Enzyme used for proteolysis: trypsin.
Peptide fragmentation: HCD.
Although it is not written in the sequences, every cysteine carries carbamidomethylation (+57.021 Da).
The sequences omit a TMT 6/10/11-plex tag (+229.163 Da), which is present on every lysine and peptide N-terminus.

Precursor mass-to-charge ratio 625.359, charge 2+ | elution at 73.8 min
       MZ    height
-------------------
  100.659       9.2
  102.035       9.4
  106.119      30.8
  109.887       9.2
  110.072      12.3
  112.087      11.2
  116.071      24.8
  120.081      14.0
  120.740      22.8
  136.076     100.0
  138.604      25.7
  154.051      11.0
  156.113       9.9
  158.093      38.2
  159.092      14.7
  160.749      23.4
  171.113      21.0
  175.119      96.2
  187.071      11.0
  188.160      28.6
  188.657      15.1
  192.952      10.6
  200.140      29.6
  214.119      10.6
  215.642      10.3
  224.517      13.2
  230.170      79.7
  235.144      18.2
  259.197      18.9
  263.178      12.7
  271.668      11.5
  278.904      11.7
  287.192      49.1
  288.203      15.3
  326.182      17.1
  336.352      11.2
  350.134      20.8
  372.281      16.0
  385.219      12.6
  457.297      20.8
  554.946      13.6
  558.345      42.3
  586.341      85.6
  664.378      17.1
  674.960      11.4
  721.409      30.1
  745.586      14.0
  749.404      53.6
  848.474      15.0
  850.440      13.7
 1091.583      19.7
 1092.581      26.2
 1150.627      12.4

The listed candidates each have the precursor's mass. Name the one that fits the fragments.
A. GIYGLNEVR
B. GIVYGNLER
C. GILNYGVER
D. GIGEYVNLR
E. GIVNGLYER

Candidate D.

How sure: confident
Marked peaks: 112.09 [immonium R-17], 136.08 [immonium Y], 158.09 [y1-17], 171.11 [internal IG], 175.12 [y1], 187.07 [internal GE], 214.12 [internal VN], 230.17 [cleaved tag], 259.20 [a1], 287.19 [b1], 288.20 [y2], 350.13 [internal GEY], 372.28 [a2], 385.22 [y3-17], 457.30 [b3], 558.35 [a4], 586.34 [b4], 664.38 [y5], 721.41 [a5], 749.40 [b5], 848.47 [b6], 850.44 [y7]